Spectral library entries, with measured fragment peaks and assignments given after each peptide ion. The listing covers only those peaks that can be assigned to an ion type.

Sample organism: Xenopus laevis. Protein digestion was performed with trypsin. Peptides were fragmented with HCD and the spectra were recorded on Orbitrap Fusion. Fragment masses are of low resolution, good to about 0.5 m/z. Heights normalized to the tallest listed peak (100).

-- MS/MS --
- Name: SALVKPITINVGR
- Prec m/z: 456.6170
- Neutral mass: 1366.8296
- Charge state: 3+
Peak m/z|Relative intensity [%]|ion
131.05|92|a2
159.10|30|b2
175.11|39|y1
215.14|17|y2-17
232.16|19|y2
272.21|40|b3
331.25|23|y3
371.10|14|b4
445.14|74|y4
446.16|31|y4 isotope
558.29|21|y5
569.20|8|b11^2
605.17|10|y11^2
659.28|39|y6
660.22|16|y6 isotope
810.36|11|b8
811.42|5|b8 isotope
869.38|100|y8
870.40|49|y8 isotope
997.74|8|y9
Conf.: almost certain, 99%